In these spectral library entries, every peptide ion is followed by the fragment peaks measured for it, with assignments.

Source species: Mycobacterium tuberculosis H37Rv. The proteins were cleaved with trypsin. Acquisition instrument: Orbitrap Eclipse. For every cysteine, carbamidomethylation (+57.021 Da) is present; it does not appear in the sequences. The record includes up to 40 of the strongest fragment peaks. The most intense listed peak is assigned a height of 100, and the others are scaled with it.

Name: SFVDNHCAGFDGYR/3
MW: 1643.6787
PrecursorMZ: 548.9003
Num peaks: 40
115.086 15
120.080 47 imm F
129.101 15
143.081 18
147.113 12
160.043 12
169.097 21
175.119 68 y1
181.654 14
201.087 17
207.113 100 a2
214.119 14
231.115 13
235.108 12 b2
244.166 17
257.161 29
272.125 15
276.135 38 int. AGF
298.139 17
369.178 21
375.204 21
395.205 26 y3
404.229 21
435.242 27
468.276 15
503.798 12
514.280 16
531.301 14
532.288 38
541.728 26 y9++
553.320 12
652.360 17
656.267 14 y11++
705.800 19 y12++
706.299 20 y12++ iso1
714.318 19 y6
785.359 27 y7
935.543 76
945.390 39 y8
1006.585 21
Match confidence: 99%

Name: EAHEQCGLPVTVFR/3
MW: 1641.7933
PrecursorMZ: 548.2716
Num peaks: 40
110.071 3 imm H
120.081 4 imm F
129.102 4
133.064 3
169.133 16 int. PV-CO
175.119 9 y1
181.662 4
197.128 7 int. PV
201.123 3 int. VT
226.118 4
262.151 6
298.176 3 int. PVT
305.161 3 y2-NH3
338.146 5 b3
350.710 4 y6-H2O++
352.144 3
359.716 24 y6++
361.148 3
406.653 3 b7++
421.255 4 y3
449.186 3
466.204 3 int. AHEQ
467.192 4 b4
490.264 8
522.304 40 y4
577.240 4 b5-H2O
589.332 6
595.247 5 b5
621.372 18 y5
701.397 3 y6-NH3
702.411 3
703.420 4
718.425 100 y6
721.293 4
794.289 5 b7-H2O
795.281 5 b7-NH3
812.300 33 b7
833.479 5
897.388 6 a8
925.381 16 b8
Match confidence: 99%